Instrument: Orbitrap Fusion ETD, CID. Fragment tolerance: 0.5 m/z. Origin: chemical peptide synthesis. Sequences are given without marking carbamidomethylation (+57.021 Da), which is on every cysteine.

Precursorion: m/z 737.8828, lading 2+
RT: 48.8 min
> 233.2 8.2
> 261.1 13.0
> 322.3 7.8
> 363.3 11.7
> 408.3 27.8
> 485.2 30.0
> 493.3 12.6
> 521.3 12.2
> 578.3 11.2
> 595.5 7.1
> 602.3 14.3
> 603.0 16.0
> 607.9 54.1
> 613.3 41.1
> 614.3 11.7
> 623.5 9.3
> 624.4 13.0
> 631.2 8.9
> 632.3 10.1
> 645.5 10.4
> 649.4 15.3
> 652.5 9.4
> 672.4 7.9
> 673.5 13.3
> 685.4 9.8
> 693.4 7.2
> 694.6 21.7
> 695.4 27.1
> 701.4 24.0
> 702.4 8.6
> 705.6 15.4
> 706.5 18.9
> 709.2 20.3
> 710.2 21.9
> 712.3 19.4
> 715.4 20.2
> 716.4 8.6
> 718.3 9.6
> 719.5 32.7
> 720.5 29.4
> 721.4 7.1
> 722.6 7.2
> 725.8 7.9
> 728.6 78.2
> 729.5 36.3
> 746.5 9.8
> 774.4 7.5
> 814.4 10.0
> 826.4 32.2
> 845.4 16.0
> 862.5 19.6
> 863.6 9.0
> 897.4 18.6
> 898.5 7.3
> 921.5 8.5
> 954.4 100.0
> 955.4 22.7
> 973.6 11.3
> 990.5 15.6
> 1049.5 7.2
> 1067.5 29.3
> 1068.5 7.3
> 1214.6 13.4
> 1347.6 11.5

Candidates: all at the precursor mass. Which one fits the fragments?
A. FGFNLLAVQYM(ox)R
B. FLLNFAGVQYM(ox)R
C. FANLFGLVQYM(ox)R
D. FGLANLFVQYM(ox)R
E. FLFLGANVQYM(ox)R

Select E (FLFLGANVQYM(ox)R).

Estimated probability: 0.99
Assigned peaks: 233.2 is a2; 261.1 is b2; 322.3 is y2; 408.3 is b3; 485.2 is y3; 493.3 is a4; 521.3 is b4; 578.3 is b5; 607.9 is y10^2+; 613.3 is y4; 614.3 is y4 isotope; 649.4 is b6; 712.3 is y5; 728.6 is precursor-18^2+; 746.5 is b7-17; 826.4 is y6; 845.4 is b8-17; 862.5 is b8; 863.6 is b8 isotope; 897.4 is y7; 898.5 is y7 isotope; 954.4 is y8; 955.4 is y8 isotope; 973.6 is b9-17; 990.5 is b9; 1049.5 is y9-18; 1067.5 is y9; 1068.5 is y9 isotope; 1214.6 is y10